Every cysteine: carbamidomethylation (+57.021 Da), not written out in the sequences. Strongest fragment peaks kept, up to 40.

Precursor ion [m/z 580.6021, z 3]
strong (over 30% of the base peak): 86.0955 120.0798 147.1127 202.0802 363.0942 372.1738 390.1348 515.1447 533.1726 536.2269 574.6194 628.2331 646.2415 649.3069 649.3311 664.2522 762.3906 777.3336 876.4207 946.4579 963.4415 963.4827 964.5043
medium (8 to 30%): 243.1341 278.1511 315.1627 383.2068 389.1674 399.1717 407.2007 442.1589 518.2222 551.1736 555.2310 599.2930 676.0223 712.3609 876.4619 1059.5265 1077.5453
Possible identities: {"CSDSTLLSNLLEEMK": 0.99}
Molecular formula: C71H122N18O28S2 | Calculated mass: 1738.8117 Da | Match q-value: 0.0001 | Organism: Homo sapiens | Observed mass: 1738.784 Da
Annotation:
mz,ion
86.0955,imm(L/I)
649.3311,y5
963.4827,y8
664.2522,b6
946.4579,y8-17
533.1726,b5-18
363.0942,b3
646.2415,b6-18
202.0802,SN internal
147.1127,y1
390.1348,EEM internal
777.3336,b7
372.1738,LEE internal
315.1627,LSN internal
551.1736,b5
876.4619,y7
1059.5265,y9-17
407.2007,y3
518.2222,y4-18
243.1341,LE internal
278.1511,y2

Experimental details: Source species: Homo sapiens. Sample details: strain: 201B7 induced pluripotent stem cell line (passage 32); material: cell lysate tryptic digest. Digestion enzyme: trypsin. Run on TripleTOF 5600.